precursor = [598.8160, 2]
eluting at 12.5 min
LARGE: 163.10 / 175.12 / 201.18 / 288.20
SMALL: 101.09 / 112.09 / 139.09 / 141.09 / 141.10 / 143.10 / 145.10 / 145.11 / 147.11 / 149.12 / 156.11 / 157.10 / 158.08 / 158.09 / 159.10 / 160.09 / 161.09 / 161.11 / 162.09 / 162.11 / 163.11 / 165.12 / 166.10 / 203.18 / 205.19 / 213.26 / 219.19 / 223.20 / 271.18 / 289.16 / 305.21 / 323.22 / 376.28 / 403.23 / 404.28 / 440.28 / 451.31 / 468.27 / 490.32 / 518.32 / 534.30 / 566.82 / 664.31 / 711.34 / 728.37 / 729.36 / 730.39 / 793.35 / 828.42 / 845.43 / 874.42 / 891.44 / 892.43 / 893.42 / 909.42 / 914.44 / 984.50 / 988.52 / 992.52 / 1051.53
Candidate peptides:
  [iTRAQ8plex]-VNM[Oxidation]EDLR: 99%
Chemical formula: C42[13C]7H85N14[15N]O17S; Calculated mass: 1195.6174 Da; Precursor neutral mass: 1195.617 Da; Order not shown by the fragments: M3-E4
Peak assignments: imm R-NH3 (112.09), y(1)-NH3 (158.09), y(1) (175.12), y(2)-NH3 (271.18), y(2) (288.20), tag ion (305.21), a(1) (376.28), y(3) (403.23), b(1) (404.28), a(2) (490.32), b(2) (518.32), precursor-CH4SO^2 (566.82), y(6) (793.35), b(5) (909.42)

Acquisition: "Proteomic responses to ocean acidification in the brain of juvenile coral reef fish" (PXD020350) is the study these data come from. The material is from Acanthochromis polyacanthus. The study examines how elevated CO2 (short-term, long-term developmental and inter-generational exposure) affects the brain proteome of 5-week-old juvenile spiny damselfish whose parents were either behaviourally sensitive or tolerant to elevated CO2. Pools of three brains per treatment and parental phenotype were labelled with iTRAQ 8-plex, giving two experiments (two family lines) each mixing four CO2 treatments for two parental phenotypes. Sample details: material: whole brain; time: juvenile, 5 weeks old; extract: protein, tryptic peptides, SCX fractionated; mixed channels: control and elevated CO2 (short-term, long-term, inter-generational) for sensitive and tolerant parental phenotypes. Digest: trypsin. The peptides were measured on Q Exactive HF.